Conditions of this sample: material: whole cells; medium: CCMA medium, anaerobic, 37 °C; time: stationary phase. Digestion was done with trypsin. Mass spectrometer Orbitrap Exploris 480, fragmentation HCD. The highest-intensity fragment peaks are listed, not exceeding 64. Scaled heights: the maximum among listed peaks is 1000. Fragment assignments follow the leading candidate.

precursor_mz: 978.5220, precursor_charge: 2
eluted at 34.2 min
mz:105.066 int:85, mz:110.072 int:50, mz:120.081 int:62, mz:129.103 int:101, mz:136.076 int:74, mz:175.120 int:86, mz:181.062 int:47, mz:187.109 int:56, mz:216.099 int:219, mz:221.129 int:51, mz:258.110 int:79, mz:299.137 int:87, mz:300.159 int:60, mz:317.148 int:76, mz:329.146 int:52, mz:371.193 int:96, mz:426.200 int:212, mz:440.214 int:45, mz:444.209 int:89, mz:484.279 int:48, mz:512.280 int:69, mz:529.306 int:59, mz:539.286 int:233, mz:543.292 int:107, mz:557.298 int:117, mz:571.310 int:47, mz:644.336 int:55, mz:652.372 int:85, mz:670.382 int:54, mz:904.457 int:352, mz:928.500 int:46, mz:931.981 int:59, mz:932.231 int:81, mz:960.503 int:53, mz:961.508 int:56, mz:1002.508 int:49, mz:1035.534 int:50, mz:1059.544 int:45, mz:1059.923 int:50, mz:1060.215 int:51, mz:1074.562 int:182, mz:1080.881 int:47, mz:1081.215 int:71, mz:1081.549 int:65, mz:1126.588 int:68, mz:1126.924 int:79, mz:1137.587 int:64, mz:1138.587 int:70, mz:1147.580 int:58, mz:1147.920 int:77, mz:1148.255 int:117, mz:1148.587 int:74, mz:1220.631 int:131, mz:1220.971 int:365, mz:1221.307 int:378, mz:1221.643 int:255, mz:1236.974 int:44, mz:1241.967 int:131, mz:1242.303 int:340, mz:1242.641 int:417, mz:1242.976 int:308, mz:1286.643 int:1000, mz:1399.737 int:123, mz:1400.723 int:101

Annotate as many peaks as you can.
175.120 = y1 | 543.292 = y5 | 644.336 = y6 | 904.457 = y8 | 1074.562 = y10 | 1286.643 = y12 | 1399.737 = y13 | 187.109 = b2 | 444.209 = b5 | 557.298 = b6 | 670.382 = b7 | 426.200 = b5-H2O | 539.286 = b6-H2O | 652.372 = b7-H2O | 258.110 = internal AGE | 300.159 = internal GEL | 371.193 = internal AGEL | 136.076 = immonium Y

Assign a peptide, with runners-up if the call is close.
SVAGELLPDGLPYTPAEAR (probable)

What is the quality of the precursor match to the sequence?
From the calculated m/z, 978.5073, an error of +15.0 ppm follows.

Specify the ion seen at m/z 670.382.
m/z 670.382 = b7; the first 7 residues (SVAGELL), charge 1+.

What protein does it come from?
Uncharacterized protein (DVU_1370, Q72CB3, Nitratidesulfovibrio vulgaris), residues 39 to 57.

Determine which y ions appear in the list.
y1, y5, y6, y8, y10, y12 and y13.